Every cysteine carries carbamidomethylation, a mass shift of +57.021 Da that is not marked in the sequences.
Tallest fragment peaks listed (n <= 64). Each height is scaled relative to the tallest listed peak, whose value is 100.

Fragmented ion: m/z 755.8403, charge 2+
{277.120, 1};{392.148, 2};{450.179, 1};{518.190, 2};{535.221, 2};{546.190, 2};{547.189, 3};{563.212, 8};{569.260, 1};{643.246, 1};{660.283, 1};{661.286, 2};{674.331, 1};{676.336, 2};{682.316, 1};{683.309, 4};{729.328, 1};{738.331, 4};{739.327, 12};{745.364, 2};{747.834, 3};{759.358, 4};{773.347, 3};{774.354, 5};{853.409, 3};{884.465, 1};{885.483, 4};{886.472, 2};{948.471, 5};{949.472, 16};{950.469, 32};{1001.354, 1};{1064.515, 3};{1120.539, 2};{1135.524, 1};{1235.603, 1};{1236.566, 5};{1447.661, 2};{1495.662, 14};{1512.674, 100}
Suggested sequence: FEDGNPIGNCM[Oxidation]IK - fairly high
Elemental formula: C63H99N17O22S2
Neutral mass: 1509.666 Da
Residues whose order the peaks leave open: F1-E2, G4-N5, P6-I7, G8-K13
Fragment assignments: 277.12 (b2); 392.15 (b3); 535.22 (a5); 546.19 (b5-NH3); 563.21 (b5); 643.25 (b6-NH3); 674.33 (y6-CH4SO); 738.33 (y6); 773.35 (b7); 884.47 (y8-CH4SO); 948.47 (y8)

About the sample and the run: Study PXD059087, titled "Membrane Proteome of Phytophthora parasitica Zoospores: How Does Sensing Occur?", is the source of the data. organism=Phytophthora nicotianae. The sample: material: zoospore flagella membrane fraction; time: zoospore stage; medium: V8 liquid medium, then 2% water agar for 7 days, zoospores released in water; extract: membrane-enriched (Mem-PER), SDS-PAGE gel band in-gel tryptic digest. Protein digestion was performed with trypsin. Mass spectrometer used: timsTOF Pro.